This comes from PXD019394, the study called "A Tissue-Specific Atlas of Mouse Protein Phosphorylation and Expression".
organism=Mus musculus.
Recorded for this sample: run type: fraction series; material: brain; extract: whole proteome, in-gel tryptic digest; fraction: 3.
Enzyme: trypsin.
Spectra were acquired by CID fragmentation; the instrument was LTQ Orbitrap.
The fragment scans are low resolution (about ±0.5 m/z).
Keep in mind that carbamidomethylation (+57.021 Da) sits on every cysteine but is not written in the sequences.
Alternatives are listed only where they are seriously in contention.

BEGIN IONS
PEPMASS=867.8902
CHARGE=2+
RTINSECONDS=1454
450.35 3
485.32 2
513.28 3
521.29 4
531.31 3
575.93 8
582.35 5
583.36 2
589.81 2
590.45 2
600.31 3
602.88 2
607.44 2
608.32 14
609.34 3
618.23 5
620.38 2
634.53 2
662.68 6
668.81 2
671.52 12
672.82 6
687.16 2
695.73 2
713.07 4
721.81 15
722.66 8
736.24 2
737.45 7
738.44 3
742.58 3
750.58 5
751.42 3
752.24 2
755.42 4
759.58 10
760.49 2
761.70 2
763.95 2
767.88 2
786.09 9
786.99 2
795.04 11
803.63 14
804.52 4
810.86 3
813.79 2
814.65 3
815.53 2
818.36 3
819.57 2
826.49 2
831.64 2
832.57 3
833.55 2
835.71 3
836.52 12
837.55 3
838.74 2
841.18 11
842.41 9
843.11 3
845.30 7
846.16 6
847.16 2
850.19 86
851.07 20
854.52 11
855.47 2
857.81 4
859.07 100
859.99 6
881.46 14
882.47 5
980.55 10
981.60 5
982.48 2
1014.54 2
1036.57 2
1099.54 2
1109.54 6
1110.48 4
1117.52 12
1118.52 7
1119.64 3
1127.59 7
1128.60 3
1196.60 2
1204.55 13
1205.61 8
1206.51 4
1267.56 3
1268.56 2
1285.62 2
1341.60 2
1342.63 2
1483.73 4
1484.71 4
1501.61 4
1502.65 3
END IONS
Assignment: EYTHSHVCISASESK
Certainty: 0.99
Alternative assignments: none
PTMs: only the fixed ones | Calculated monoisotopic mass: 1733.7679 Da | Share of listed intensity explained: 53% | From protein: Kinesin-like protein KIF1A (Kif1a, P33173) | Protein positions: 1471-1485 | Taxon: Mus musculus | Order not fixed by the main ion series: S12-E13, S14-K15
Fragment annotation: 450.35 y4, 521.29 y5, 608.32 y6, 881.46 y8, 980.55 y9, 1117.52 y10, 1204.55 y11, 671.52 y12(2+), 721.81 y13(2+), 803.63 y14(2+), 531.31 b4, 618.23 b5, 755.42 b6, 854.52 b7, 1014.54 b8, 1127.59 b9, 1285.62 b11, 1501.61 b13, 513.28 b4-H2O, 600.31 b5-H2O, 737.45 b6-H2O, 836.52 b7-H2O, 1109.54 b9-H2O, 1196.60 b10-H2O, 1267.56 b11-H2O, 1483.73 b13-H2O, 786.09 b14-H2O(2+), 859.07 precursor-H2O(2+), 609.34 y6 13C, 738.44 b6-H2O 13C, 837.55 b7-H2O 13C, 855.47 b7 13C, 882.47 y8 13C, 981.60 y9 13C, 1110.48 b9-H2O 13C, 1118.52 y10 13C, 1128.60 b9 13C, 1205.61 y11 13C, 1268.56 b11-H2O 13C, 1484.71 b13-H2O 13C, 1502.65 b13 13C